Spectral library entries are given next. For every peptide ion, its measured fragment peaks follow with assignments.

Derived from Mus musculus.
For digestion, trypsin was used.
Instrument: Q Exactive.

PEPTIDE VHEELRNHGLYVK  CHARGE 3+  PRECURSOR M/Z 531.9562
110.072, 0.395 "immonium H"
120.081, 0.665
129.103, 0.412 "y1-H2O"
130.087, 0.356 "y1-NH3"
136.076, 0.215 "immonium Y"
147.113, 0.544 "y1"
159.077, 0.111
166.062, 0.289
175.119, 0.318
182.129, 0.191
183.113, 0.257
187.072, 0.229
200.139, 0.184
209.141, 0.157 "a2"
220.108, 0.188
230.130, 0.158
231.114, 0.151
233.165, 0.736
237.135, 0.439 "b2"
246.182, 0.151 "y2"
248.140, 0.234
249.124, 0.129
258.125, 0.122
261.160, 0.244
276.134, 0.104
277.118, 0.097
366.178, 0.078 "b3"
371.207, 0.083
372.191, 0.218
405.209, 0.123
406.204, 0.238
443.229, 0.086
475.243, 0.091
487.235, 0.156
493.260, 0.117
498.933, 0.417 "y12+++"
518.293, 0.147
522.753, 0.284
523.774, 0.652
529.781, 0.083
534.264, 0.229
536.767, 0.273 "b9++"
543.777, 0.203
556.782, 0.135
579.318, 0.129
593.315, 0.175 "b10++"
605.302, 0.437
611.310, 0.093
611.811, 0.095
616.320, 0.080
625.306, 0.207
633.323, 0.181
662.370, 0.086
673.338, 0.564
676.337, 0.677
679.367, 0.237 "y11++"
679.869, 0.262 "y11++ iso1"
733.410, 0.126
748.356, 0.107
785.360, 0.080
789.423, 0.507
802.381, 1.000
835.381, 0.396
949.450, 0.382
Estimated probability: 99%